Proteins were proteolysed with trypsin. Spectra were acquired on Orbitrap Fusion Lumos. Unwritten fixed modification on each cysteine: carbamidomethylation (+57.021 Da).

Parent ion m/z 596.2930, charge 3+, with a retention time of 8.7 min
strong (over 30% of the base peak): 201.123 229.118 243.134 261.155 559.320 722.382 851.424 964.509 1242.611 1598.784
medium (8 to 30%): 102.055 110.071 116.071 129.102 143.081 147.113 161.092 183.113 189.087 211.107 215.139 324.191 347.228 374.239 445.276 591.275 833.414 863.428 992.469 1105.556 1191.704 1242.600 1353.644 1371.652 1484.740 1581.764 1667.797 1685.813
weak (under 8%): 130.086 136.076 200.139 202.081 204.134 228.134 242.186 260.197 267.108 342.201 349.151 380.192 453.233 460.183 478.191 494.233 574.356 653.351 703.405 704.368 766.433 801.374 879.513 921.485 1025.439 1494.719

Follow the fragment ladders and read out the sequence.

For precursor m/z 596.2930 and charge 3+: neutral mass 1785.857 Da.

Series: y; read from: C-terminus; start: water plus a proton (19.018):
y1 147.113: +128.095 = K
y2 260.197: +113.084 = L/I
y3 347.228: +87.031 = S
y5 574.356: +227.128 = a gap that could be A + R, or L/I + N, or Q + V
y6 703.405: +129.049 = E
y7 863.428: +160.023 = C(+57.02)
y8 992.469: +129.041 = E
y9 1105.556: +113.087 = L/I
y10 1242.611: +137.055 = H
y11 1371.652: +129.041 = E
y12 1484.740: +113.088 = L/I
y13 1598.784: +114.044 = N
y14 1685.813: +87.029 = S
The gap from the last y ion to the whole peptide (MH+) is 101.05, which corresponds to T

Putting the steps together: TSNLEHLECE[227.128 Da]SLK. This is not a full sequence. L is written for L/I.

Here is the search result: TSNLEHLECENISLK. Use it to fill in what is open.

227.128 Da is NI, whose residues add up to 227.127.
Calculated mass 1785.857 Da; observed 1785.857 Da.

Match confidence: 0.99
Interpreted peaks: 147.113 (y1), 260.197 (y2), 347.228 (y3), 574.356 (y5), 703.405 (y6), 863.428 (y7), 992.469 (y8), 1105.556 (y9), 1242.611 (y10), 1371.652 (y11), 1484.740 (y12), 1598.784 (y13), 1685.813 (y14), 189.087 (b2), 129.102 (y1-H2O), 130.086 (y1-NH3), 242.186 (y2-H2O), 1353.644 (y11-H2O), 1581.764 (y13-NH3), 1667.797 (y14-H2O), 161.092 (a2), 380.192 (internal LEH), 494.233 (internal NLEH), 102.055 (imm(E)), 110.071 (imm(H))
Another precursor seems to contribute: EVLEYNAIGGK [z=2] - 204.134 (y2), 229.118 (b2), 261.155 (y3), 342.201 (b3), 374.239 (y4), 445.276 (y5), 559.320 (y6), 722.382 (y7), 851.424 (y8), 964.509 (y9)